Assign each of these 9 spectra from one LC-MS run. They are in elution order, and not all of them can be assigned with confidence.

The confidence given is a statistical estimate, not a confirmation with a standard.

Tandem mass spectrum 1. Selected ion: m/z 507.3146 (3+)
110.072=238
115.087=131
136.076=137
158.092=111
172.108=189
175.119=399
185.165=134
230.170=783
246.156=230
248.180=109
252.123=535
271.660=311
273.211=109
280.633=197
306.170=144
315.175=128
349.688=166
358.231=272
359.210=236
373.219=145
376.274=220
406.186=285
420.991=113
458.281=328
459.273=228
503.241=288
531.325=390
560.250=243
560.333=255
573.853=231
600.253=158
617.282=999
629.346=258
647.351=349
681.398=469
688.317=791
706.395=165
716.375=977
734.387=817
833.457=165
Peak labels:
175.119  y1
373.219  y3
531.325  y7(2+)
359.210  b1
458.281  b2
573.853  b6(2+)
158.092  y1-NH3
110.072  imm(H)
230.170  whole tag
Best candidate: [TMT6plex]-EVPPHK[TMT6plex]PTR as its M+1 isotope
Certainty: highly likely
Modifications: a TMT 6/10/11-plex tag on the N-terminus and a TMT 6/10/11-plex tag on K6; Monoisotopic mass: 1517.9084 Da; Bonds covered: 4 of 8; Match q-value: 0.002; Order not fixed by the main ion series: P3-K6, P7-T8

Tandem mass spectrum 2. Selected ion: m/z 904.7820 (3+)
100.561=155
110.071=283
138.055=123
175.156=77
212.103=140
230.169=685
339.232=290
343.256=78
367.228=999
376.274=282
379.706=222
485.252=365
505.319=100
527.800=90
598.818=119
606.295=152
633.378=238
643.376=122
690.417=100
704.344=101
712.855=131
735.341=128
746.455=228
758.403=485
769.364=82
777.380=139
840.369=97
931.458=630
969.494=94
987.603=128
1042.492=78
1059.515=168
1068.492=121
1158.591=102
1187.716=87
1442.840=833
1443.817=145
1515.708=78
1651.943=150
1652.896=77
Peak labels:
606.295  y5
735.341  y6
931.458  y8
1059.515  y9
1158.591  y10
1515.708  y14
343.256  b1
643.376  b3
758.403  b4
379.706  b4(2+)
969.494  b6
485.252  b6(2+)
598.818  b8(2+)
712.855  b11(2+)
777.380  b12(2+)
1042.492  y9-NH3
704.344  b11-NH3(2+)
110.071  imm(H)
230.169  whole tag
Best candidate: [TMT6plex]-LYHDPNINGGNEVQPVEGNPYR as its M+1 isotope
Certainty: almost certain
Modifications: a TMT 6/10/11-plex tag on the N-terminus; Monoisotopic mass: 2710.3302 Da; Bonds covered: 11 of 21; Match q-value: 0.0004; Protein: Nuclear pore complex protein (NUP107, A0A8V0YN32); Order not fixed by the main ion series: Y2-H3, P5-N6, I7-N8, G9-N11, P15-V16, G18-R22

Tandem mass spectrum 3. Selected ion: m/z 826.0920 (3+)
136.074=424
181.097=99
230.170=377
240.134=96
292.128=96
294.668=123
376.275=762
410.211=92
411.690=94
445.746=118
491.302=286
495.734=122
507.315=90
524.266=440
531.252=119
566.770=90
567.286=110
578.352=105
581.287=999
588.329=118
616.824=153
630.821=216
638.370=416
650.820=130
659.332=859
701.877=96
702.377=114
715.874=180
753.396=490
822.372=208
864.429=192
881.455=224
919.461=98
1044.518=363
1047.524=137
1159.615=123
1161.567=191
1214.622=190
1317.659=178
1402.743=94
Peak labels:
376.275  y1
491.302  y2
638.370  y3
753.396  y4
881.455  y5
1044.518  y6
1214.622  y8
588.329  b3
294.668  b3(2+)
410.211  b6(2+)
1047.524  b8
524.266  b8(2+)
1161.567  b9
581.287  b9(2+)
630.821  b10(2+)
1317.659  b11
659.332  b11(2+)
715.874  b12(2+)
864.429  y5-NH3
650.820  b11-NH3(2+)
292.128  YQ internal
136.074  imm(Y)
230.170  whole tag
Best candidate: [TMT6plex]-RSDSGSVENVGIYQDFDK[TMT6plex] as its M+2 isotope
Certainty: almost certain
Modifications: a TMT 6/10/11-plex tag on the N-terminus and a TMT 6/10/11-plex tag on K18; Monoisotopic mass: 2473.2491 Da; Bonds covered: 12 of 17; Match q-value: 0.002; Order not fixed by the main ion series: R1-D3, S4-S6, V7-E8

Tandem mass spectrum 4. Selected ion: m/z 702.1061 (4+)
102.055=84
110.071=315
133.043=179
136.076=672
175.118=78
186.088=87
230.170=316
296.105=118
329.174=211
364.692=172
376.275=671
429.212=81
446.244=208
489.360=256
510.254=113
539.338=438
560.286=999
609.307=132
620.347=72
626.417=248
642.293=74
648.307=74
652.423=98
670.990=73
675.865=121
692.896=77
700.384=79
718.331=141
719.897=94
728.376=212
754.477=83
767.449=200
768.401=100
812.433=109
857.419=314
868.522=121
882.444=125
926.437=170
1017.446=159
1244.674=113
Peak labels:
376.275  y1
489.360  y2
626.417  y3
754.477  y4
868.522  y5
446.244  b2
560.286  b3
728.376  b5
857.419  b6
1017.446  b7
700.384  a5
186.088  AN internal
102.055  imm(E)
110.071  imm(H)
133.043  imm(C(cam))
136.076  imm(Y)
230.170  whole tag
Best candidate: [TMT6plex]-TDNPAEC[Carbamidomethyl]YANAQEQLNQHIK[TMT6plex] as its M+3 isotope
Certainty: more likely than not
Lower-ranked matches: [TMT6plex]-TDNPAEC[Carbamidomethyl]YANAQEQ[Deamidated]LNQHIK[TMT6plex] as its M+2 isotope [less likely]
Deamidation and a 13C precursor both add about 1 Da.
Protein: Albumin (ALB, P19121)

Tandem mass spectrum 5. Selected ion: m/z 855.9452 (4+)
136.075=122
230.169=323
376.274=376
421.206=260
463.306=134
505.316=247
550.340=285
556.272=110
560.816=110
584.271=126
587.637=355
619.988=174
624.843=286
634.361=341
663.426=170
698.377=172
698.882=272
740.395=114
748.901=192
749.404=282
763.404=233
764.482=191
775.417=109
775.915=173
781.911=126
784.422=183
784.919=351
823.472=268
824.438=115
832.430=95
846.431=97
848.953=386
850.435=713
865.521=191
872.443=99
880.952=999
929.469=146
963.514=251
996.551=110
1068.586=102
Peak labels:
376.274  y1
505.316  y2
634.361  y3
763.404  y4
850.435  y5
963.514  y6
781.911  y11(2+)
698.882  b8(2+)
880.952  b11(2+)
587.637  b11(3+)
929.469  b12(2+)
619.988  b12(3+)
832.430  y5-H2O
872.443  b11-NH3(2+)
421.206  PPPE internal
584.271  PPPEY internal
136.075  imm(Y)
230.169  whole tag
Best candidate: [TMT6plex]-MK[TMT6plex]LP[Oxidation]GHEESYNPPPEYLLSEEEK[TMT6plex] as its M+1 isotope
Certainty: about even
Lower-ranked matches: [TMT6plex]-M[Oxidation]K[TMT6plex]LPGHEESYNPPPEYLLSEEEK[TMT6plex] as its M+1 isotope [about even]
Localization is not certain.
Protein: Ribosome biogenesis protein BOP1 (BOP1, A0A8V0XXH1)

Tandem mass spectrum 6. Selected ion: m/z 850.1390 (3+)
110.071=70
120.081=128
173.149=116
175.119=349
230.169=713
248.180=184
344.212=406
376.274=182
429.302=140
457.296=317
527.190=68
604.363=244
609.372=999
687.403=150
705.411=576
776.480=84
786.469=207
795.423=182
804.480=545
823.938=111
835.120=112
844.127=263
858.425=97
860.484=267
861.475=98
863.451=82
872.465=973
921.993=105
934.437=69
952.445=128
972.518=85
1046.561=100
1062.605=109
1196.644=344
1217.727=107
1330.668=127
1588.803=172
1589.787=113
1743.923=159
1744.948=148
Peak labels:
175.119  y1
860.484  y8
1217.727  y9
609.372  y9(2+)
795.423  y12(2+)
823.938  y13(2+)
1743.923  y14
872.465  y14(2+)
921.993  y15(2+)
972.518  y16(2+)
344.212  b1
457.296  b2
604.363  b3
705.411  b4
804.480  b5
1330.668  b10
863.451  y14-H2O(2+)
687.403  b4-H2O
786.469  b5-H2O
429.302  a2
776.480  a5
844.127  parent-NH3(3+)
527.190  PGPC[Carbamidomethyl]D internal
120.081  imm(F)
230.169  whole tag
Best candidate: [TMT6plex]-NLFTVPGPC[Carbamidomethyl]DK[TMT6plex]PTVSSITR as its M+1 isotope
Certainty: almost certain
Modifications: a TMT 6/10/11-plex tag on the N-terminus, carbamidomethylation on C9 and a TMT 6/10/11-plex tag on K11; Monoisotopic mass: 2546.3932 Da; Bonds covered: 10 of 18; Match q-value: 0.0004; Order not fixed by the main ion series: P8-D10, P12-T18

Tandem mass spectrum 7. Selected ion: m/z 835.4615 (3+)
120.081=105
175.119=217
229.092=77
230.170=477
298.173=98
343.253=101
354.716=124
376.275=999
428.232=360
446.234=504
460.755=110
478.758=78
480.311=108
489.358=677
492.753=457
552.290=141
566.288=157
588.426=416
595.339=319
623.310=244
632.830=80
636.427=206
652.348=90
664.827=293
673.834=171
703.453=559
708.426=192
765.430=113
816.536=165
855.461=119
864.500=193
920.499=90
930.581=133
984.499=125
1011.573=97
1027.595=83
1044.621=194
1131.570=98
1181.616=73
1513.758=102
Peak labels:
376.275  y1
489.358  y2
588.426  y3
703.453  y4
816.536  y5
930.581  y6
1044.621  y7
343.253  b1
480.311  b2
595.339  b3
298.173  b3(2+)
708.426  b4
354.716  b4(2+)
855.461  b5
428.232  b5(2+)
984.499  b6
492.753  b6(2+)
1131.570  b7
566.288  b7(2+)
623.310  b8(2+)
673.834  b9(2+)
1027.595  y7-NH3
920.499  b6-CH4SO
1181.616  b8-CH4SO
664.827  b9-H2O(2+)
229.092  NN internal
120.081  imm(F)
230.170  whole tag
Best candidate: [TMT6plex]-LHDLM[Oxidation]EFNTLNNLDVIK[TMT6plex] as its M+1 isotope
Certainty: almost certain
Modifications: a TMT 6/10/11-plex tag on the N-terminus, oxidation on M5 and a TMT 6/10/11-plex tag on K17; Monoisotopic mass: 2502.3558 Da; Bonds covered: 16 of 16; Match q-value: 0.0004; Protein: Cytosolic phospholipase A2 (PLA2G4A, P49147); Order not fixed by the main ion series: none

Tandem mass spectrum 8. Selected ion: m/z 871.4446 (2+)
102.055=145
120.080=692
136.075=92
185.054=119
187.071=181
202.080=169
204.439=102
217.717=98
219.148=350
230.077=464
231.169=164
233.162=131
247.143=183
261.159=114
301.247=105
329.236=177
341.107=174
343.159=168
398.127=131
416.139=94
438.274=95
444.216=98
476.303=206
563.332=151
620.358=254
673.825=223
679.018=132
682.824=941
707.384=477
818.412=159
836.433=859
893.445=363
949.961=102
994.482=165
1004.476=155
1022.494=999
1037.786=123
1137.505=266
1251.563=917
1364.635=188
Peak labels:
231.169  y2
329.236  b1
476.303  b2
563.332  b3
620.358  b4
707.384  b5
836.433  b6
893.445  b7
1022.494  b8
1137.505  b9
1251.563  b10
1364.635  b11
818.412  b6-H2O
1004.476  b8-H2O
301.247  a1
187.071  EG internal
202.080  N[Deamidated]N-CO internal
219.148  FV-CO internal
230.077  N[Deamidated]N internal
233.162  LF-CO internal
247.143  FV internal
261.159  LF internal
343.159  N[Deamidated]NL internal
416.139  GEN[Deamidated]N internal
102.055  imm(E)
120.080  imm(F)
Best candidate: [TMT6plex]-VFSGSEGEN[Deamidated]NLFVL
Certainty: highly likely
Lower-ranked matches: [TMT6plex]-VFSGSEGENN[Deamidated]LFVL [less likely]
Localization is not certain.
Modifications: a TMT 6/10/11-plex tag on the N-terminus and deamidation on N9; Monoisotopic mass: 1740.8773 Da; Precursor mass error: -1.5 ppm; Bonds covered: 12 of 13; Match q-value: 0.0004; Order not fixed by the main ion series: V13-L14

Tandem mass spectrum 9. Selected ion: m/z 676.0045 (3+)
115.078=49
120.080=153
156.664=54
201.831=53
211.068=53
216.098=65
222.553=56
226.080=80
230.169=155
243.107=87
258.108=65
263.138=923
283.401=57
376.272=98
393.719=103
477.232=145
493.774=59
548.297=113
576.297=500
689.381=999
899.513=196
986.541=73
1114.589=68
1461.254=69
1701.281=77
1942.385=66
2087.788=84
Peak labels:
263.138  y2
477.232  b2
576.297  b3
689.381  b4
899.513  b6
986.541  b7
1114.589  b8
548.297  a3
216.098  SQ internal
243.107  QN internal
258.108  QE internal
120.080  imm(F)
230.169  whole tag
Best candidate: [TMT6plex]-C[Carbamidomethyl]SVLPLSQNQEFMPF
Certainty: highly likely
Modifications: a TMT 6/10/11-plex tag on the N-terminus and carbamidomethylation on C1; Monoisotopic mass: 2024.9903 Da; Precursor mass error: +0.7 ppm; Bonds covered: 7 of 14; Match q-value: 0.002; Order not fixed by the main ion series: C1-S2, P5-L6, N9-M13, P14-F15

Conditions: Taxon: Gallus gallus. The study examines how reticuloendotheliosis virus infection changes the proteome of the chicken bursa of Fabricius over time. Uninfected control chickens were compared with chickens 7, 14, 21 and 28 days after intraperitoneal infection, three chickens per group, using TMT labelling with all groups pooled in each multiplexed set. Sample conditions: strain: specific-pathogen-free chicken; material: bursa of Fabricius; fraction: 5. The sample was digested using trypsin. Acquisition: HCD on Q Exactive Plus.